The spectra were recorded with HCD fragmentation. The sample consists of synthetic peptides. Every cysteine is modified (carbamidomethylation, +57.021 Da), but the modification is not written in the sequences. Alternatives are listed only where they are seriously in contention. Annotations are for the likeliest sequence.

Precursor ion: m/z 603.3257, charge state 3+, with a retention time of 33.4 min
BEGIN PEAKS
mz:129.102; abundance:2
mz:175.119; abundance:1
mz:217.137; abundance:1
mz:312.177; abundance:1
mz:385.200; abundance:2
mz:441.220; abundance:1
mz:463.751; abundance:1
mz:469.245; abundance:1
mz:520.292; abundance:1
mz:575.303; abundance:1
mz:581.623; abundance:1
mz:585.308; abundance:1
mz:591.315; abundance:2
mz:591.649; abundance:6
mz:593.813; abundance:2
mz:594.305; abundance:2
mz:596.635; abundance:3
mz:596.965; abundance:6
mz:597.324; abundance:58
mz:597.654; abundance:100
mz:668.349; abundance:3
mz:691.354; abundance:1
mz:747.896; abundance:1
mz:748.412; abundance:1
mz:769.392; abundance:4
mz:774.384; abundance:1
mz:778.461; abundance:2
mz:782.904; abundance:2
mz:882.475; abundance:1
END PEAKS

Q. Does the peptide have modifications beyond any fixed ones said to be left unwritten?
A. None.

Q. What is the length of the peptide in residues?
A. The peptide has 15 residues.

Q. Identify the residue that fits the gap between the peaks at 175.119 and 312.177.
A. It works out to 137.058, which fits histidine (H) (residue mass 137.059).

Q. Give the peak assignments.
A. 175.119 (y(1) +R), 312.177 (y(2) +H), 441.220 (y(3) +E), 668.349 (y(5) +NL), 769.392 (y(6) +T), 385.200 (y(6)++), 882.475 (y(7) +L), 691.354 (y(11)++), 747.896 (y(12)++ +L), 463.751 (b(8)++), 520.292 (b(9)++ +L), 597.324 (prec-H2O+++), 597.654 (prec-NH3+++)

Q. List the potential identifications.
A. QGKLLEEQLTNLEHR
Probability: 0.99

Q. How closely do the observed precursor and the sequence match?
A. The calculated value is m/z 603.3269, and the resulting error is -2.0 ppm.

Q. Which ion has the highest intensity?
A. It is prec-NH3+++ at m/z 597.654: the whole peptide after loss of ammonia.

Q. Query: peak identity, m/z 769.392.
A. The ion observed at m/z 769.392 is y(6). It represents the last 6 residues (TNLEHR), charge 1+.

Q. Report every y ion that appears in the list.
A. y1, y2, y3, y5, y6, y7, y11 and y12.